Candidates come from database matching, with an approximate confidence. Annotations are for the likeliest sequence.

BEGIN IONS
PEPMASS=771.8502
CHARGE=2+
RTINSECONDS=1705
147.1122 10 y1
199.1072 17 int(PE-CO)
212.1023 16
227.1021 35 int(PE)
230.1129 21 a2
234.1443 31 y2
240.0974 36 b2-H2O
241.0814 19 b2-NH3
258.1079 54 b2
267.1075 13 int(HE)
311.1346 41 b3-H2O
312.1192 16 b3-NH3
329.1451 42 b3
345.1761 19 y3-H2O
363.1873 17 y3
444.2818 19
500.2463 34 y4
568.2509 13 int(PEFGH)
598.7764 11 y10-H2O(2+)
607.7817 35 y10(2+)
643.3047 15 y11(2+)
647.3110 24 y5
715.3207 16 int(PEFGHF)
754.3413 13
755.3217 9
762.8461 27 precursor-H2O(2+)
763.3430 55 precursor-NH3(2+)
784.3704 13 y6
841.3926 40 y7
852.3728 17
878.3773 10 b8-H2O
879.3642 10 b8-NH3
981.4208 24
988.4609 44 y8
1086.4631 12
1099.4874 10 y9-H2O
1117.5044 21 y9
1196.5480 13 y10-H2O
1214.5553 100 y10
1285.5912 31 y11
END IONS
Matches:
1. QEAPEFGHFHESK, 99%
Modifications: none
Calculated mass: 1541.6899 Da
Precursor error: -2.6 ppm
Share of listed intensity explained: 89%
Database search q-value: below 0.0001
Protein's organism: Homo sapiens
Neutral mass: 1541.686 Da
Stretches of unproven order: Q1-E2

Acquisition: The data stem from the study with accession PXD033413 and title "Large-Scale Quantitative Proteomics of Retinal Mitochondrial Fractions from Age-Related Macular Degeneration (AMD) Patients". In terms of species, the sample is from Homo sapiens. Label-free quantitative proteomics of organelle (mitochondria)-enriched fractions of retinal pigment epithelium from human donor eyes, comparing donors without AMD (Minnesota Grading System stage 1) with donors with early AMD (stage 2). The aim is to find dysregulation of the RPE mitochondrial proteome during the transition from healthy aging to early AMD. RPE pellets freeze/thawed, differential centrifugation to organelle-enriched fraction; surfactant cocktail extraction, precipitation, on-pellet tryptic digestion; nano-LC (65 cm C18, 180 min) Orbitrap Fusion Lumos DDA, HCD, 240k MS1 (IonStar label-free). Protease for the digest: trypsin. The spectra were recorded on Orbitrap Fusion Lumos.